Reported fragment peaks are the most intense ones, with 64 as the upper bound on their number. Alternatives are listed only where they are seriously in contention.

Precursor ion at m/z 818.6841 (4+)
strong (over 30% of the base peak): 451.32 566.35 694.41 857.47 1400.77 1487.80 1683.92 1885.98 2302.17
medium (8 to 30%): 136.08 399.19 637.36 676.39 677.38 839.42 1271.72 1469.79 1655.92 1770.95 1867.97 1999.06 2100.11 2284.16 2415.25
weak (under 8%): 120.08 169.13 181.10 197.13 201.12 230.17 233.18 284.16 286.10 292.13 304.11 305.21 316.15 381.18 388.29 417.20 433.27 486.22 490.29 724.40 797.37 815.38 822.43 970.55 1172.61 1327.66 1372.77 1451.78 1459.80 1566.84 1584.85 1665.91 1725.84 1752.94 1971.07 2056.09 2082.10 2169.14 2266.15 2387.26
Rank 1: (tmtpro)-QGFSDK(tmtpro)ESPVSDLTSDLYQDK(tmtpro) [confident, 99%]
Elemental formula: C125[13C]21H230N28[15N]6O49
Theoretical neutral mass: 3270.7078 Da
Error: -0.1 ppm
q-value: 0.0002
Residues the ladder does not order: S15-D16
Interpreted peaks: 451.32 = y1; 566.35 = y2; 694.41 = y3; 857.47 = y4; 970.55 = y5; 1172.61 = y7; 433.27 = b1; 490.29 = b2; 637.36 = b3; 724.40 = b4; 839.42 = b5; 1271.72 = b6; 1400.77 = b7; 1487.80 = b8; 1584.85 = b9; 1683.92 = b10; 1770.95 = b11; 1885.98 = b12; 1999.06 = b13; 2100.11 = b14; 2302.17 = b16; 2415.25 = b17; 676.39 = y3-H2O; 677.38 = y3-NH3; 1469.79 = b8-H2O; 1566.84 = b9-H2O; 1665.91 = b10-H2O; 1752.94 = b11-H2O; 1867.97 = b12-H2O; 2082.10 = b14-H2O; 2169.14 = b15-H2O; 2284.16 = b16-H2O; 1372.77 = a7; 1459.80 = a8; 1655.92 = a10; 1971.07 = a13; 2387.26 = a17; 169.13 = internal-PV-CO; 197.13 = internal-PV; 284.16 = internal-SPV; 286.10 = internal-TSD-H2O; 292.13 = internal-YQ; 304.11 = internal-TSD; 316.15 = internal-SDL; 399.19 = internal-PVSD; 417.20 = internal-SDLT; 120.08 = immonium F; 136.08 = immonium Y; 305.21 = tag ion

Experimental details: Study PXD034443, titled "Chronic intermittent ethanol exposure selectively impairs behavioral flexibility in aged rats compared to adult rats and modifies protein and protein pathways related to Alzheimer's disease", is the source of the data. The sample is from Rattus norvegicus. Recorded for this sample: material: hippocampus; time: aged (70 weeks old at start); tmt mix: ethanol gavage and water gavage rats; fraction: 23. enzyme=trypsin. Which instrument? Q Exactive HF.